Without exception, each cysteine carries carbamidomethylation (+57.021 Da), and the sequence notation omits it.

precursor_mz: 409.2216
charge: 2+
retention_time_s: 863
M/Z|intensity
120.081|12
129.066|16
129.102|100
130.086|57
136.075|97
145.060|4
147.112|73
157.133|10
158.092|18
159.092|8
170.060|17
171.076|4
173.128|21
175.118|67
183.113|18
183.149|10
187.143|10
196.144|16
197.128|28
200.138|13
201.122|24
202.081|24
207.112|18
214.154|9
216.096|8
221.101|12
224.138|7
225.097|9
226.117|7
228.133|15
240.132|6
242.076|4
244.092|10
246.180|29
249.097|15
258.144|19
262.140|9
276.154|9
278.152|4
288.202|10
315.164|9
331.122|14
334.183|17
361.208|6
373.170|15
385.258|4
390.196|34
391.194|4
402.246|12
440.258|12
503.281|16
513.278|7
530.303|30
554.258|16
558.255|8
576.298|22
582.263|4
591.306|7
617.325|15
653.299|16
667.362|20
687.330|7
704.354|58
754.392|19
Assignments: y1 (147.112), y2 (276.154), y3 (390.196), y4 (503.281), y5 (617.325), y6 (704.354), b2 (201.122), b3 (315.164), y1-H2O (129.102), y1-NH3 (130.086), y2-H2O (258.144), y3-NH3 (373.170), y6-NH3 (687.330), b2-H2O (183.113), a2 (173.128)
Candidates: {"ISNINEK": "99%"}
Calculated mass: 816.4341 Da; Matched intensity: 39%; Backbone bonds with an ion: 6 of 6; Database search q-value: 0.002; Species: Mus musculus
Probably mixed in: LDGSTSHQNLR (3+), giving y1 (175.118), y2 (288.202), y3 (402.246), y4 (530.303), y5 (667.362), y6 (754.392)

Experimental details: The sample under study is from Mus musculus. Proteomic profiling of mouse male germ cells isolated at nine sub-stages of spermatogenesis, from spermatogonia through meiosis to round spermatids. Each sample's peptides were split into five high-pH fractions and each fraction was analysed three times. The sample: material: male germ cells; fraction: fraction 1. Peptides were generated by digestion with trypsin. The measurements used Q Exactive HF as the mass spectrometer and HCD for fragmentation.